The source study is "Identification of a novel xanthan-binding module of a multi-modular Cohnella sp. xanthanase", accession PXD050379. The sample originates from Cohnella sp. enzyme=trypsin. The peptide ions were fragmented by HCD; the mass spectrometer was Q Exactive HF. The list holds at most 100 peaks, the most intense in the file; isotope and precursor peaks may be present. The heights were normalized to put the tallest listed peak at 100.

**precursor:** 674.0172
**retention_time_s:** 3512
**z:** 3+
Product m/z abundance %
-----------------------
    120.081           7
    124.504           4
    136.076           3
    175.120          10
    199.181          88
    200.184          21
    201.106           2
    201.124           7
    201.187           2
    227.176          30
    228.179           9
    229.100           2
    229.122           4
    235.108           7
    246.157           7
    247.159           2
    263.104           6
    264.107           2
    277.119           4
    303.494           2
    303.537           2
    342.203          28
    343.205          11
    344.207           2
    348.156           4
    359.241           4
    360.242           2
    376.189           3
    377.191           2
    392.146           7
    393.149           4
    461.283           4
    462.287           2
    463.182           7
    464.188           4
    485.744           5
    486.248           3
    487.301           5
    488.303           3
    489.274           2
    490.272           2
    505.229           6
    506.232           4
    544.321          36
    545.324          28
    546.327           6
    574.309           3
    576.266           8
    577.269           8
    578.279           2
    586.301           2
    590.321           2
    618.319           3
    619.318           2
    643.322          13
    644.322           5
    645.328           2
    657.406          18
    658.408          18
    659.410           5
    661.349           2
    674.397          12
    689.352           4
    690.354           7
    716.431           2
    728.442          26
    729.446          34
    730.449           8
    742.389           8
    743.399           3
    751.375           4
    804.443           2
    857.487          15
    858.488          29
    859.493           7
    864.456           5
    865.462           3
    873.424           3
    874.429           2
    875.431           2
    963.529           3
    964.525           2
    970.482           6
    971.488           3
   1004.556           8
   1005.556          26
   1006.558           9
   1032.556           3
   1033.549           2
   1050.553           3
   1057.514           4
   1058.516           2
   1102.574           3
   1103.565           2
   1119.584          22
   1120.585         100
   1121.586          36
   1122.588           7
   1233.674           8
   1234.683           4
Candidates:
  DLSGLHQIVSPMVGTFYR: 0.99
Monoisotopic mass: 2019.0248 Da
Error: +2.5 ppm
Explained intensity: 14%
Bond coverage: 10 of 17
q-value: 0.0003
From protein: Biotin carboxyl carrier protein of acetyl-CoA carboxylase (accB, A0ABT6THP1)
Precursor neutral mass: 2019.030 Da
Fragment matches: imm(F) 120.08, imm(Y) 136.08, y(1) 175.12, a(2) 201.12, b(2) 229.12, b(7)++ 376.19, y(8)++ 485.74, y(8)++ isotope 486.25, b(11)++ 574.31, y(4) 586.30, y(5) 643.32, y(5) isotope 644.32, y(5) 2nd isotope 645.33, b(13)++ 689.35, y(12)-H2O++ 690.35, y(6) 742.39, y(6) isotope 743.40, b(7) 751.38, b(8) 864.46, b(8) isotope 865.46, y(7) 873.42, y(7) isotope 874.43, b(9) 963.53, b(9) isotope 964.53, y(8) 970.48, y(8) isotope 971.49, b(10)-H2O 1032.56, b(10) 1050.55, y(9) 1057.51, y(9) isotope 1058.52